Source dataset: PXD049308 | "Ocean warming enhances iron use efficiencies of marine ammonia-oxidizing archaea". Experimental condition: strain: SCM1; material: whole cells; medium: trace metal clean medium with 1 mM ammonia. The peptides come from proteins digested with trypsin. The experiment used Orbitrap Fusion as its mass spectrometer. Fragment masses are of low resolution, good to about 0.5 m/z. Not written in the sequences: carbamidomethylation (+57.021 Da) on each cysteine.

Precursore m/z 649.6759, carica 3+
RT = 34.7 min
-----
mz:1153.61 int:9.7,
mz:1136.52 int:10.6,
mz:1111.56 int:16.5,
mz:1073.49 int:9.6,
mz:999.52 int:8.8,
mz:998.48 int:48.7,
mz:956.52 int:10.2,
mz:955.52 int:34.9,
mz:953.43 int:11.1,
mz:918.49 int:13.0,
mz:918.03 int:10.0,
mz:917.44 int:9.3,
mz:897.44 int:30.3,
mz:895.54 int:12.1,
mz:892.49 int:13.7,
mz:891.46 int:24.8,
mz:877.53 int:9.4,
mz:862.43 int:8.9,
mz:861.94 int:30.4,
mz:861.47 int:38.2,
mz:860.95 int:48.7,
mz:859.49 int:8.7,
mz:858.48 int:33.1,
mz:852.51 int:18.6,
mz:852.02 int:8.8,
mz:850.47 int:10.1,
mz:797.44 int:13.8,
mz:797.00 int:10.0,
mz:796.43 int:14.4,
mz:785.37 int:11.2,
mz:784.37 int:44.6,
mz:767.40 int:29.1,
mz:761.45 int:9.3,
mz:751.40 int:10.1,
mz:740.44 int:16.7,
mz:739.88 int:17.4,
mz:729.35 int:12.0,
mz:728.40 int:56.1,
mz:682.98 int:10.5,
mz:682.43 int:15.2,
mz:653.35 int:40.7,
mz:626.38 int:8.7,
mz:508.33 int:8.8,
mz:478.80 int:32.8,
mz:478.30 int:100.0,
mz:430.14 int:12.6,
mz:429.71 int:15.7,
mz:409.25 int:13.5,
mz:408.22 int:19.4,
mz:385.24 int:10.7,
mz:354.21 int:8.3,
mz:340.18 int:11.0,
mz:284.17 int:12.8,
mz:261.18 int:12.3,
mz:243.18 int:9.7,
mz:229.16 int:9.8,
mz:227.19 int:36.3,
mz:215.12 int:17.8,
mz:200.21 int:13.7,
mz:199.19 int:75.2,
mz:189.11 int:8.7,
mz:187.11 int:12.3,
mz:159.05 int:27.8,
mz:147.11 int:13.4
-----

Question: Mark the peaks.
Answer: y1 +K at 147.11 | y2 +N at 261.18 | y3 +F at 408.22 | y9 at 1136.52 | y11++ +LN at 682.43 | y12++ +D at 739.88 | y13++ +L at 796.43 | y14++ +E at 860.95 | y15++ +I at 917.44 | b2 +II at 227.19 | y2-H2O at 243.18 | b13-H2O++ at 761.45 | a2 at 199.19

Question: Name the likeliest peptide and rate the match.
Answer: IIELDLNDEEKQVFNK (99%)